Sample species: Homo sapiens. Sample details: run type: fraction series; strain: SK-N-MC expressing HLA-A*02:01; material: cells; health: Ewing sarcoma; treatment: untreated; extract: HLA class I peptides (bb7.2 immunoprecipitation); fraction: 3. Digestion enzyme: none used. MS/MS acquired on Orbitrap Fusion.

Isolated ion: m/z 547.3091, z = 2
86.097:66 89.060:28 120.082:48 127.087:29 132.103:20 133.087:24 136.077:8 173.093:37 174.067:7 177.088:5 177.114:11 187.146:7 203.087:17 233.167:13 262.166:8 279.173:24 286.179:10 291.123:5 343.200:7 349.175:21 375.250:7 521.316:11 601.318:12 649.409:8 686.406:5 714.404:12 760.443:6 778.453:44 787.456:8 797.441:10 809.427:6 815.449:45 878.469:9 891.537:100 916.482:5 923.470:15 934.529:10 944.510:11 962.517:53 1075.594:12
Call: AMLERITFI (50%); or AMIERITFI (50%)
Mass alone cannot separate the I and L versions.
Explained peaks (best match):
m/z 86.097: imm(L/I)
m/z 120.082: imm(F)
m/z 132.103: y1
m/z 203.087: b2
m/z 279.173: y2
m/z 601.318: b5
m/z 649.409: y5
m/z 686.406: a6
m/z 714.404: b6
m/z 760.443: y6-H2O
m/z 778.453: y6
m/z 787.456: a7
m/z 797.441: b7-H2O
m/z 815.449: b7
m/z 891.537: y7
m/z 934.529: a8
m/z 944.510: b8-H2O
m/z 962.517: b8